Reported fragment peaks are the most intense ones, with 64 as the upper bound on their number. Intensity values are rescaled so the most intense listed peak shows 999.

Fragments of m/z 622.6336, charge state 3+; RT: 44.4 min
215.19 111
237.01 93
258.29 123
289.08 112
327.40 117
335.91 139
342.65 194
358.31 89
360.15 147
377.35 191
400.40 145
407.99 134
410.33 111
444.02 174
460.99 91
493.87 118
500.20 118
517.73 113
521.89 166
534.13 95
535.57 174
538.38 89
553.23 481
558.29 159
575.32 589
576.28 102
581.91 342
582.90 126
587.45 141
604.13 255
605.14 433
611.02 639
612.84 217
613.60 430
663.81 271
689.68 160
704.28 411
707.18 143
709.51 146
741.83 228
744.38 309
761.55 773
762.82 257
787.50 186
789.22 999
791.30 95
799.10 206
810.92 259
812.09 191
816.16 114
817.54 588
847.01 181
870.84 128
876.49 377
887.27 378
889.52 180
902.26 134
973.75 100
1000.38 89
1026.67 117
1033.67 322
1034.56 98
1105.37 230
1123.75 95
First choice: TLNNLMEAFAGESQANR
Estimated confidence: 99%
Competing matches: none found
PTMs: none | Chemical formula: C77H124N24O28S | Theoretical neutral mass: 1864.8738 Da | Error: +2.8 ppm | Intensity explained: 36% | Cleavages seen: 10 of 16 | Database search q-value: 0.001 | Precursor neutral mass: 1864.879 Da | Order not shown by the fragments: T1-L2, N3-E7, N16-R17
What each peak is: b2 = 215.19; y2 = 289.08; y3 = 360.15; b9 2+ = 517.73; b10 2+ = 553.23; y5-NH3 = 558.29; y5 = 575.32; y5 isotope = 576.28; b11 2+ = 581.91; b13 2+ = 689.68; y6 = 704.28; y7 = 761.55; b15 2+ = 789.22; b7 = 816.16; b8 = 887.27; b10 = 1105.37

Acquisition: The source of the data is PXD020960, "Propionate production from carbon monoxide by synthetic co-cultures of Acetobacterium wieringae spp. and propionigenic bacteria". The study's record names Acetobacterium wieringae and Anaerotignum neopropionicum DSM 3847. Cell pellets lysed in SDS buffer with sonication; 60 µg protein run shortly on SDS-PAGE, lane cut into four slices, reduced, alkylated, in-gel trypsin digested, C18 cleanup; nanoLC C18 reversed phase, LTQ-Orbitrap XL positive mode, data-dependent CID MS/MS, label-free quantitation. Sample conditions: strain: Acetobacterium wieringae strain JM + Anaerotignum neopropionicum DSM 3847; material: cell pellet; treatment: carbon monoxide with 20 mM acetate; medium: basal medium with 1 mM formate, 0.1 g/L yeast extract, 20 mM acetate, CO/N2/CO2 (50:30:20) headspace; time: day 15; extract: SDS lysate, in-gel trypsin digest; fraction: gel slice 4. Proteins were subjected to digestion with trypsin. Fragmentation | CID. The fragment scans are low resolution (about ±0.5 m/z).